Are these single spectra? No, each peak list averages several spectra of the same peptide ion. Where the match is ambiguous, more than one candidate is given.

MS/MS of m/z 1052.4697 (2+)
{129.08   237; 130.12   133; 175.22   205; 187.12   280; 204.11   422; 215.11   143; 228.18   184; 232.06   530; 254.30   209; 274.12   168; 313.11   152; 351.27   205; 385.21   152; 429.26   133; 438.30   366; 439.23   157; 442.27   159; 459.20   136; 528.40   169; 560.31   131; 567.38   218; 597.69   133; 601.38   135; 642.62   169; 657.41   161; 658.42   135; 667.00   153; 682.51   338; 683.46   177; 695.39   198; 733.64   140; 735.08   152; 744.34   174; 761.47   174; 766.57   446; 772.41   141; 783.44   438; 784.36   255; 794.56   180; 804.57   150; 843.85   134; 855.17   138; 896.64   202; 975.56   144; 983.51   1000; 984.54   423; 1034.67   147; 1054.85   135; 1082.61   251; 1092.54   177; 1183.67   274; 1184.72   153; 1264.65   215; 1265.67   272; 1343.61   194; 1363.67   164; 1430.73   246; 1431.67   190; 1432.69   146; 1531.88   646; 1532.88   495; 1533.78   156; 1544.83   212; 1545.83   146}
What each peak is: {"351.27": "y3", "438.30": "y4", "567.38": "y5", "682.51": "y6", "783.44": "y7", "896.64": "y8", "983.51": "y9", "1082.61": "y10", "1183.67": "y11", "1343.61": "y12", "1430.73": "y13", "1544.83": "y14", "232.06": "b2", "459.20": "b4", "560.31": "b5", "761.47": "b7", "187.12": "y2-NH3", "442.27": "b4-NH3", "657.41": "b6-NH3", "744.34": "b7-NH3", "204.11": "a2 or y2", "683.46": "y6 M+1", "784.36": "y7 M+1", "984.54": "y9 M+1", "1184.72": "y11 M+1", "1431.67": "y13 M+1", "1545.83": "y14 M+1"}
Peptide candidates:
  AC(cam)LNTNSC(cam)TVSLTDESFGK (confident, 99%)
Share of listed intensity explained: 51%
Order taken from the database: A1-C2, L3-N4, F17-K19

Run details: Origin (species): Zea mays. The fragmentation method was HCD. Fragment tolerance: 0.5 m/z.